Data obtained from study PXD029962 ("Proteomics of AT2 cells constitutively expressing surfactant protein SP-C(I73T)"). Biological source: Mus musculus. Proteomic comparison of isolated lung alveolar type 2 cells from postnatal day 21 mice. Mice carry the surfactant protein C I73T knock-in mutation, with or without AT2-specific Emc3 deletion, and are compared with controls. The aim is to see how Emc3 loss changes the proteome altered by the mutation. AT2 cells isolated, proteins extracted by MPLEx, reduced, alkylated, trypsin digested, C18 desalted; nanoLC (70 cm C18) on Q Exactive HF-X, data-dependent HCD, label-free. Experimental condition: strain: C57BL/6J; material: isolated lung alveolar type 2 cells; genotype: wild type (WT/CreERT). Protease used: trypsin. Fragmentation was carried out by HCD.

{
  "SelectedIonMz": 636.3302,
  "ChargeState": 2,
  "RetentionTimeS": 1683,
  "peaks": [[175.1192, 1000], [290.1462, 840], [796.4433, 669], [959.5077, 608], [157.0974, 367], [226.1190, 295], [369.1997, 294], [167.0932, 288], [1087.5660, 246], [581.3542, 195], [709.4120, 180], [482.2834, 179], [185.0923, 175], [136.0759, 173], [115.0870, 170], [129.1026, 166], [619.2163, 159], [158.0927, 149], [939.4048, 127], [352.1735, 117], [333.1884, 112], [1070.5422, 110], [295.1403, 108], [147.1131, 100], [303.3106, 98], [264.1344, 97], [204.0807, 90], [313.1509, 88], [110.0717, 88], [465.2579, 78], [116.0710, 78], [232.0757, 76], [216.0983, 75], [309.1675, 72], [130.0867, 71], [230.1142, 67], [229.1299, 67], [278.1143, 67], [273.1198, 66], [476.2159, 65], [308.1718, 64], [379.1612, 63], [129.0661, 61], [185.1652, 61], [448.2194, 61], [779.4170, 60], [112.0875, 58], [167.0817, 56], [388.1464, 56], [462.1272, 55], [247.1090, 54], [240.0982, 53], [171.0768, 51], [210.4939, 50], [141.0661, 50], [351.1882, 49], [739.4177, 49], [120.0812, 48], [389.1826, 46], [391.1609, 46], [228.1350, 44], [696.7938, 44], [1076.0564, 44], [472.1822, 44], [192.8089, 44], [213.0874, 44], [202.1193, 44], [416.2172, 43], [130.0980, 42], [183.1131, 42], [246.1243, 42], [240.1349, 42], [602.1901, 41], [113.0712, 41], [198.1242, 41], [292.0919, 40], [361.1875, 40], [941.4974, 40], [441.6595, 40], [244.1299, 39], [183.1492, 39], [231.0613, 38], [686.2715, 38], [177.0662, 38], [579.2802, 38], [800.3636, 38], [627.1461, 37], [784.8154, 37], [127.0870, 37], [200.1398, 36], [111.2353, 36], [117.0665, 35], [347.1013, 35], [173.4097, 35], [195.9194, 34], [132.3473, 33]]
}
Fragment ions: {"175.1192": "y1", "369.1997": "y2", "482.2834": "y3", "581.3542": "y4", "709.4120": "y5", "796.4433": "y6", "959.5077": "y7", "1087.5660": "y8", "185.0923": "b2", "313.1509": "b3", "476.2159": "b4", "158.0927": "y1-NH3", "351.1882": "y2-H2O", "352.1735": "y2-NH3", "465.2579": "y3-NH3", "779.4170": "y6-NH3", "941.4974": "y7-H2O", "1070.5422": "y8-NH3", "167.0817": "b2-H2O", "295.1403": "b3-H2O", "157.0974": "a2", "448.2194": "a4", "198.1242": "int. PQ-CO", "200.1398": "int. QV-CO", "216.0983": "int. SQ", "226.1190": "int. PQ", "228.1350": "int. QV", "308.1718": "int. IH(cam)", "379.1612": "int. QYS", "389.1826": "int. PQY", "110.0717": "H immonium", "112.0875": "R-NH3 immonium", "136.0759": "Y immonium"}
Possible peptides:
1. SPQYSQVIH(cam)R - 90%
Modified residues: carbamidomethylation on H9
Monoisotopic mass: 1270.6418 Da
Order not shown by the fragments: S1-P2